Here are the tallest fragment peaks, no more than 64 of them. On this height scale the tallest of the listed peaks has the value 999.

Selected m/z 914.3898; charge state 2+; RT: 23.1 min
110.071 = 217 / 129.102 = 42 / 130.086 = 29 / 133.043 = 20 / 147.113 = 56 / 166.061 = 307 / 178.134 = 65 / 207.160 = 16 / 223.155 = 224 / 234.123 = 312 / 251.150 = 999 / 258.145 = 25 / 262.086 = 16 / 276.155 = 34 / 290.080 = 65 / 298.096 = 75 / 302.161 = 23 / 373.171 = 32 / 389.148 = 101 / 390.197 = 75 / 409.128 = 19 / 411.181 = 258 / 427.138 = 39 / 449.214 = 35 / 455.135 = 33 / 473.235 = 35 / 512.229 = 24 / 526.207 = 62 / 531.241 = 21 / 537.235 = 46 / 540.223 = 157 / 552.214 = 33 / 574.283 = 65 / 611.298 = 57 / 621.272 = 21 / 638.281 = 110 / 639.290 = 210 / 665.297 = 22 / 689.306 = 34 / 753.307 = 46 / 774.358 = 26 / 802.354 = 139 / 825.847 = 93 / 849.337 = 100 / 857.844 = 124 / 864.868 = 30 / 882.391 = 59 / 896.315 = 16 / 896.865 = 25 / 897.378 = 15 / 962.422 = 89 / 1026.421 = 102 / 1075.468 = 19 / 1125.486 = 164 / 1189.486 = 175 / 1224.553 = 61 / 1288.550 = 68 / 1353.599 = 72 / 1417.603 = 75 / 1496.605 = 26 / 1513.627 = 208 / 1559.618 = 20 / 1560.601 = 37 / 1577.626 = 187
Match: LHC(+57.02)EVYLC(+57.02)DTM(+15.99)NEK
How sure: secure, 99%
Runners-up: none close
Elemental formula: C75H118N20O27S3 | Error: +0.7 ppm | Bond coverage: 12 of 13 | From protein: Uromodulin (UMOD, P07911) | Location: 564-577 | Measured neutral mass: 1826.765 Da | Order taken from the database: L7-C8
Fragment matches: 110.071 = imm H | 129.102 = y(1)-H2O | 130.086 = y(1)-NH3 | 133.043 = imm C(cam) | 147.113 = y(1) | 223.155 = a(2) | 251.150 = b(2) | 258.145 = y(2)-H2O | 262.086 = int. M(+15.99)N | 276.155 = y(2) | 290.080 = int. C(+57.02)E | 298.096 = int. HC(+57.02) | 373.171 = y(3)-NH3 | 389.148 = int. C(+57.02)EV | 390.197 = y(3) | 409.128 = int. HC(+57.02)E-H2O | 411.181 = b(3) | 427.138 = int. HC(+57.02)E | 449.214 = b(7)-H2O^2+ | 473.235 = y(4)-CH4SO | 512.229 = a(4) | 526.207 = int. HC(+57.02)EV | 537.235 = y(4) | 540.223 = b(4) | 552.214 = int. C(+57.02)EVY | 574.283 = y(5)-CH4SO | 611.298 = a(5) | 638.281 = y(5) | 639.290 = b(5) | 689.306 = y(6)-CH4SO | 753.307 = y(6) | 774.358 = a(6) | 802.354 = b(6) | 825.847 = y(13)-CH4SO^2+ | 849.337 = y(13)-NH3^2+ | 857.844 = y(13)^2+ | 882.391 = parent-CH4SO^2+ | 896.315 = y(7)-NH3 | 962.422 = y(8)-CH4SO | 1026.421 = y(8) | 1075.468 = b(8) | 1125.486 = y(9)-CH4SO | 1189.486 = y(9) | 1224.553 = y(10)-CH4SO | 1288.550 = y(10) | 1353.599 = y(11)-CH4SO | 1417.603 = y(11) | 1513.627 = y(12)-CH4SO | 1559.618 = y(12)-H2O | 1560.601 = y(12)-NH3 | 1577.626 = y(12)

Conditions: This one is from Homo sapiens. Sample details: material: urine; clinical group: healthy; extract: protein fraction (ultrafiltration retentate, digested); fraction: fraction 6; method: LC-MS/MS, Q Exactive. Method used for fragmentation: HCD.